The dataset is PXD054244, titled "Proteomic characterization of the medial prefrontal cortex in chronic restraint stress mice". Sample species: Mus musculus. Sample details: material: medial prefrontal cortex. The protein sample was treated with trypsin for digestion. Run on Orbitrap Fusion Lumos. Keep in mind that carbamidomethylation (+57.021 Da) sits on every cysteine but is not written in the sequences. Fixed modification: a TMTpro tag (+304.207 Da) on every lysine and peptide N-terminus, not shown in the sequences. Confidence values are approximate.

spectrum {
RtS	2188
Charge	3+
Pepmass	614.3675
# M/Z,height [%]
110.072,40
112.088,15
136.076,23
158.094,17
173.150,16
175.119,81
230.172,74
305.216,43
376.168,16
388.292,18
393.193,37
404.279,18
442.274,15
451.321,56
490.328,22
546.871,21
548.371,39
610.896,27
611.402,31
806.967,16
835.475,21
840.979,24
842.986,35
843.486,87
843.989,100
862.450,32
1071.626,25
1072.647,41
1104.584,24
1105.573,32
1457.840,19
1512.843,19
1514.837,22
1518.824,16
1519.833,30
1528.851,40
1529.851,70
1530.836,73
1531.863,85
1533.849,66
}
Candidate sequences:
#1 KLELQVESMR [0.99]
Formula: C68[13C]14H143N17[15N]4O23S | Monoisotopic mass: 1840.0737 Da | Error: +3.8 ppm | Share of listed intensity explained: 24% | Protein: Optineurin (Optn, Q8K3K8) | Organism: Mus musculus | Measured neutral mass: 1840.081 Da | Stretches of unproven order: L2-E3, V6-E7, S8-M9
Fragment ions: [(112.088, "immonium R-NH3"), (158.094, "y1-NH3"), (175.119, "y1"), (305.216, "cleaved tag"), (376.168, "y3-NH3"), (393.193, "y3"), (490.328, "b3^2+"), (546.871, "b4^2+"), (610.896, "b5^2+"), (611.402, "b5^2+ M+1"), (862.450, "y7"), (1104.584, "y9")]